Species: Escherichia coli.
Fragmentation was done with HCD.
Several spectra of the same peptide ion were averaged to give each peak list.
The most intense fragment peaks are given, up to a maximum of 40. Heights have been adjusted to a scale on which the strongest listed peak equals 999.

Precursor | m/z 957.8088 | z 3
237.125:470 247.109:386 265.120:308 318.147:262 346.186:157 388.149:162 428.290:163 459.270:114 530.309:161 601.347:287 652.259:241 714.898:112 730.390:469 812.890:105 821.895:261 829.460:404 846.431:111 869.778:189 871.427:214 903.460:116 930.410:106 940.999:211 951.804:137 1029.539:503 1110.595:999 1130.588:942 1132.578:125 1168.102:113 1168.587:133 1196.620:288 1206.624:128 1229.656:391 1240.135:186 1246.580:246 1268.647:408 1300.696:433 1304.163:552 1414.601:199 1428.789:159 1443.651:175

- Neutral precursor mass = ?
  From (m/z − 1.00728) × 3 we get 2870.405 Da.

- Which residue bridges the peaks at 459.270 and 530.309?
  gap=71.039; residue=alanine (A); residue mass=71.037

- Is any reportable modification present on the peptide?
  No.

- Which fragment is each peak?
  346.19 y3 | 459.27 y4 | 530.31 y5 | 601.35 y6 | 730.39 y7 | 829.46 y8 | 1029.54 y10 | 1130.59 y11 | 1229.66 y12 | 1300.70 y13 | 1428.79 y14 | 714.90 y14++ | 941.00 y18++ | 1110.60 y21++ | 1168.10 y22++ | 1196.62 y23++ | 1240.14 y24++ | 1268.65 y25++ | 1304.16 y26++ | 869.78 y26+++ | 903.46 y27+++ | 265.12 b2 | 652.26 b7 | 1443.65 b14 | 821.90 b16++ | 871.43 b17++ | 247.11 b2-H2O | 318.15 b3-H2O | 812.89 b16-H2O++ | 237.13 a2 | 951.80 p-H2O+++ | 1168.59 y22++ 13C

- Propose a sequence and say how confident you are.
  YTAGSGDPLEHESVKAVTAEVEAALGNR (confident)